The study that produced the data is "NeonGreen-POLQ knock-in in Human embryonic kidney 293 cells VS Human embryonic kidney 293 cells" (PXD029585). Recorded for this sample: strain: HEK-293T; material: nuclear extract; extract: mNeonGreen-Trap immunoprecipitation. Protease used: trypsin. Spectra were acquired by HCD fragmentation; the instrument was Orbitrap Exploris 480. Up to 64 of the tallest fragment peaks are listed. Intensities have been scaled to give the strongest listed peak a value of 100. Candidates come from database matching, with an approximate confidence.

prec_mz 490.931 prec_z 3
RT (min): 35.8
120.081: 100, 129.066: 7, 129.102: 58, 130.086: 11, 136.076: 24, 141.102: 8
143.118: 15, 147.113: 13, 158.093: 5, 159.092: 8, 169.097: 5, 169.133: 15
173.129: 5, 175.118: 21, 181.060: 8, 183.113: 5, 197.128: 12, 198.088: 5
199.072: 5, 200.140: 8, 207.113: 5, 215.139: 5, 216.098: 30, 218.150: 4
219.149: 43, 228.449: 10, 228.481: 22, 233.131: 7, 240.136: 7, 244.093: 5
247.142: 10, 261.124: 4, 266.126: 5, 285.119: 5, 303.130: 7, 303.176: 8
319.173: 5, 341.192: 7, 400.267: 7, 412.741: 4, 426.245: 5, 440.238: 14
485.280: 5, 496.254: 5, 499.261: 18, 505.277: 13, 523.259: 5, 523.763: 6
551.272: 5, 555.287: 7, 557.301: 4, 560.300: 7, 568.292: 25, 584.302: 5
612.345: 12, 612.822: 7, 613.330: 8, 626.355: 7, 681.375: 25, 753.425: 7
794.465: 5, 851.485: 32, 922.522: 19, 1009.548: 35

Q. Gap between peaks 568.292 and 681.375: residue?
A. Delta = 113.083; match: leucine or isoleucine (L/I) (residue mass 113.084).

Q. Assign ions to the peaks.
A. 175.12 y1+ +R; 303.18 y2+ +Q; 440.24 y3+ +H; 568.29 y4+ +Q; 681.38 y5+ +I; 341.19 y5++; 794.47 y6+ +L; 851.49 y7+ +G; 426.25 y7++; 922.52 y8+ +A; 1009.55 y9+ +S; 505.28 y9++; 612.82 y11++ +SQ; 247.14 b2+ +VF; 158.09 y1-NH3+; 551.27 y4-NH3+; 560.30 y10-H2O++; 219.15 a2+; 129.07 int(AG); 198.09 int(SQ-H2O); 216.10 int(SQ); 266.13 int(QH); 285.12 int(SQS-H2O); 303.13 int(SQS); 120.08 imm(F)

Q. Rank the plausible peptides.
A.
#1 VFSQSAGLIQHQR, probability 99%